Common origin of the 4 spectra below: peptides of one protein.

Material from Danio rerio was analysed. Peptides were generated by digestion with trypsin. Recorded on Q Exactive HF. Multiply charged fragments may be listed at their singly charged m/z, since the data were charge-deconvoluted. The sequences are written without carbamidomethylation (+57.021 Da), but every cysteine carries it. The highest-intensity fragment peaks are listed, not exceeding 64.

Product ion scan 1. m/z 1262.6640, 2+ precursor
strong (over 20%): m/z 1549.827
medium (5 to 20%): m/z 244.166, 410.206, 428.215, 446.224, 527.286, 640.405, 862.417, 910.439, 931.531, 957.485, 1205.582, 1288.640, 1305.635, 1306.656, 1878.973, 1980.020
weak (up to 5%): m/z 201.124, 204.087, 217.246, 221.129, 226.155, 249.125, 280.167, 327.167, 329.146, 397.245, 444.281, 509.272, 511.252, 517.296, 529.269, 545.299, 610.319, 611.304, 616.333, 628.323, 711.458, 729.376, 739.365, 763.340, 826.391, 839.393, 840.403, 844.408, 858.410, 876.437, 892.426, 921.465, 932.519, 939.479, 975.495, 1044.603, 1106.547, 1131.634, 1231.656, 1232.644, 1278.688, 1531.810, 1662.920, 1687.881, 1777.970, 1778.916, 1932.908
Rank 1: VTGSTVTTDIPSSFSLGYAPVTVPK
Conf.: confident
Annotated peaks: 244.166 [y2] | 444.281 [y4] | 640.405 [y6] | 931.531 [y9] | 1044.603 [y10] | 1131.634 [y11] | 1278.688 [y12] | 1549.827 [y15] | 1662.920 [y16] | 1777.970 [y17] | 1878.973 [y18] | 1980.020 [y19] | 201.124 [b2] | 446.224 [b5] | 545.299 [b6] | 862.417 [b9] | 975.495 [b10] | 226.155 [y2-H2O] | 1531.810 [y15-H2O] | 327.167 [b4-H2O] | 428.215 [b5-H2O] | 527.286 [b6-H2O] | 628.323 [b7-H2O] | 729.376 [b8-H2O] | 844.408 [b9-H2O] | 957.485 [b10-H2O] | 517.296 [a6] | 397.245 [internal PVTV]

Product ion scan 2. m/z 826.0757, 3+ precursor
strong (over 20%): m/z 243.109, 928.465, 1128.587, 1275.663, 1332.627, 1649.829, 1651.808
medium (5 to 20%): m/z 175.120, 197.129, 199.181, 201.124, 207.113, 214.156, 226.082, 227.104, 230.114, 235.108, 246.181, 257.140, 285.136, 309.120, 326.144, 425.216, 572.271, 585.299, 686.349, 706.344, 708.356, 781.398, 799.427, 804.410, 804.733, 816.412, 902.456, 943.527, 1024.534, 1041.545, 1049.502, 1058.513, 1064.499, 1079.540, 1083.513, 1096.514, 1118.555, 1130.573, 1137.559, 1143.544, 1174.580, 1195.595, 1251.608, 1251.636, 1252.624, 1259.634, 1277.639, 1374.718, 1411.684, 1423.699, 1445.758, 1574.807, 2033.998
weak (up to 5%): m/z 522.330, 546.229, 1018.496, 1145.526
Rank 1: NQTVTETQEAVFSIELTHSDVK
Conf.: confident
Annotated peaks: 246.181 [y2] | 585.299 [y5] | 686.349 [y6] | 799.427 [y7] | 928.465 [y8] | 1041.545 [y9] | 1128.587 [y10] | 1275.663 [y11] | 1374.718 [y12] | 1445.758 [y13] | 1574.807 [y14] | 902.456 [y16++] | 2033.998 [y18] | 243.109 [b2] | 1058.513 [b19++] | 1024.534 [y9-NH3] | 226.082 [b2-NH3] | 326.144 [b3-H2O] | 425.216 [b4-H2O] | 1049.502 [b19-H2O++]

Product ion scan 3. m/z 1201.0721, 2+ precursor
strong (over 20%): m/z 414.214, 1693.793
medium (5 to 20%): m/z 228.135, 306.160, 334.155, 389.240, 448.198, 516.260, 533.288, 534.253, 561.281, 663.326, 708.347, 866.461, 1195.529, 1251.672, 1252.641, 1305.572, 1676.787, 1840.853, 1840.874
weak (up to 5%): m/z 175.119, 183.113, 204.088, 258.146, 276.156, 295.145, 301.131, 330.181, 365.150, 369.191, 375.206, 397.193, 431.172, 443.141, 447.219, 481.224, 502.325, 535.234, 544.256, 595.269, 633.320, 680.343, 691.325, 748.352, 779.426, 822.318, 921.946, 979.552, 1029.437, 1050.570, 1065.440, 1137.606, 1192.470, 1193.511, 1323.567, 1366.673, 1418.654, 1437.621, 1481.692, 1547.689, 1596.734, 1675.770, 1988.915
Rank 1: LNWFFPDDDGGSAISNYIIEK
Conf.: confident
Annotated peaks: 276.156 [y2] | 389.240 [y3] | 502.325 [y4] | 779.426 [y6] | 866.461 [y7] | 979.552 [y8] | 1050.570 [y9] | 1137.606 [y10] | 1251.672 [y12] | 1366.673 [y13] | 1481.692 [y14] | 1596.734 [y15] | 1693.793 [y16] | 1840.853 [y17] | 228.135 [b2] | 414.214 [b3] | 561.281 [b4] | 708.347 [b5] | 258.146 [y2-H2O] | 1675.770 [y16-H2O] | 1676.787 [y16-NH3] | 397.193 [b3-NH3] | 544.256 [b4-NH3] | 691.325 [b5-NH3] | 533.288 [a4] | 295.145 [internal FF] | 301.131 [internal NW] | 306.160 [internal WF-CO] | 334.155 [internal WF] | 443.141 [internal PDDD] | 448.198 [internal NWF] | 481.224 [internal WFF] | 595.269 [internal NWFF]

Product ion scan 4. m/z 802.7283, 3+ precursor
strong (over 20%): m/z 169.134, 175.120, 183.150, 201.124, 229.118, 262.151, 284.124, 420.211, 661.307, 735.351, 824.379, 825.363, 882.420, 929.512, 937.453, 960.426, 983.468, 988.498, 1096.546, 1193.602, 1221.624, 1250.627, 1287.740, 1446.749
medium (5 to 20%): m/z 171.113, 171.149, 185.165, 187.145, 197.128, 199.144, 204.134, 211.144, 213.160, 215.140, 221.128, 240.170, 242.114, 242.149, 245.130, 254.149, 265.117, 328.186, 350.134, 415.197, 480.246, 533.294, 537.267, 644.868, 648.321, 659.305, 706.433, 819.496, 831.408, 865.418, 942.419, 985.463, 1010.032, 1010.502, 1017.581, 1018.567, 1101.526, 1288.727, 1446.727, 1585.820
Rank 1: VEVFDSPGEPVGPITFSDISEGK
Conf.: confident
Annotated peaks: 204.134 [y2] | 420.211 [y4] | 533.294 [y5] | 648.321 [y6] | 735.351 [y7] | 882.420 [y8] | 983.468 [y9] | 1096.546 [y10] | 1193.602 [y11] | 1250.627 [y12] | 1446.749 [y14] | 229.118 [b2] | 328.186 [b3] | 960.426 [b9] | 659.305 [b6-H2O] | 942.419 [b9-H2O] | 201.124 [a2] | 169.134 [internal PV-CO] | 183.150 [internal PI-CO] | 187.145 [internal IT-CO] | 197.128 [internal PV] | 211.144 [internal PI] | 215.140 [internal IT] | 242.114 [internal SPG] | 254.149 [internal PVG] | 284.124 [internal PGE] | 350.134 [internal FDS] | 480.246 [internal PGEPV] | 537.267 [internal PGEPVG]

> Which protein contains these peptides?
Titin isoform X1 (ttn.1, A0AC58GHJ4).